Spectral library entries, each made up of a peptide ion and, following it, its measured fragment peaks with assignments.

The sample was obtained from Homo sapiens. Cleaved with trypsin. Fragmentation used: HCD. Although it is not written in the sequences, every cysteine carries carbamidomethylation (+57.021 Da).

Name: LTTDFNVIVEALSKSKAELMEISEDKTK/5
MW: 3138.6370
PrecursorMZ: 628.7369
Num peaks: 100
101.071 118
102.055 227 Imm-E
104.053 203 Imm-M
110.071 171
120.081 871 Imm-F
125.107 105
129.066 93
129.102 600 y1-H2O
130.086 201 y1-NH3
136.076 217
142.123 356
143.118 97
147.113 214 y1
152.107 138
157.133 125
169.097 136
169.133 122
171.076 134
171.112 156
173.128 154
175.107 117
175.118 142
185.092 111
185.128 129
185.165 999
186.123 115
187.144 766 a2
189.087 205
197.128 127 b2-H2O
199.180 129
201.086 95
201.123 620
203.102 59
213.159 415
214.118 136
215.139 589 b2
217.082 280
217.136 59
229.118 561
235.107 146
243.133 97
248.160 99 y2
261.090 149
262.118 164
300.155 273 internal-VEA
327.202 99 internal-NVI
361.186 111 internal-FNV
376.255 147 y3
377.145 150 internal-DFN
431.213 118 b4
444.253 257
444.716 59
478.192 114 internal-TDFN
491.281 131 y4
547.973 57
577.260 99
620.324 127 y5
630.352 57
642.289 119
643.824 60
659.406 143
670.027 200 y18^3
674.313 139 b6-H2O
692.321 220 b6
700.368 129
707.355 633 y6
707.703 96
713.037 277 y19^3
744.420 103
746.061 642 y20^3
755.372 232
773.375 144 b7-H2O
783.753 236 y21^3
784.090 441 y21^3 isotope
789.351 105
791.391 297 b7
816.780 98 y22^3
820.439 361 y7
829.919 59
830.411 138
838.428 380
838.930 468
855.127 205
869.452 118
887.502 404
888.422 121
894.968 165
895.473 266
902.437 103
904.479 145 b8
912.470 244 y16^2
942.824 132
949.481 315 y8
1000.579 129
1001.500 58
1004.529 208 y18^2
1069.055 223 y19^2
1080.522 173 y9
1118.586 125 y20^2
1175.121 128 y21^2
Assignment confidence: confident, 99%

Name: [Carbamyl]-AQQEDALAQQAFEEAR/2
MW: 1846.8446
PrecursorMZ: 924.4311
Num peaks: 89
101.071 254 Imm-Q
103.179 76
106.015 71
110.071 321
117.467 84
123.666 83
126.595 79
127.813 75
131.781 78
140.036 89
147.034 73
149.996 82
156.340 89
158.092 101 y1-NH3
166.317 66
166.872 178
172.604 71
172.609 67
175.119 509 y1
185.090 79
200.103 181 internal-AQ
215.658 73
220.525 95
226.080 83 b2-NH3
240.097 195 internal-QE-H2O
243.108 269 b2
246.156 280 y2
251.150 176
256.852 103
257.124 197 internal-QQ
257.177 68
258.108 111 internal-QE
294.156 207
297.194 89
298.618 87
300.568 80
311.135 150
322.188 186
328.162 239 internal-AQQ
342.534 92
355.124 93 internal-QED-H2O
371.167 110 b3
373.137 173 internal-QED
375.198 266 y3
418.722 82
429.087 198
484.167 309
501.189 147
504.242 156 y4
541.243 86
566.778 84
572.230 215
590.872 94
615.235 188 b5
651.314 258 y5
654.377 74
655.295 77
674.911 105
686.270 190 b6
701.701 84
722.345 296 y6
755.352 97
776.384 90
783.811 98
799.360 132 b7
833.377 126 y7-NH3
850.403 298 y7
877.416 103
911.802 93
955.047 90
961.439 148 y8-NH3
978.463 661 y8
1033.172 83
1047.979 106
1049.499 999 y9
1084.486 95
1091.032 79
1162.580 316 y10
1185.840 92
1199.724 85
1233.626 339 y11
1296.528 96
1336.881 93
1348.643 199 y12
1479.692 91
1541.204 97
1592.295 105
1778.767 100
1782.301 92
Assignment confidence: confident, 99%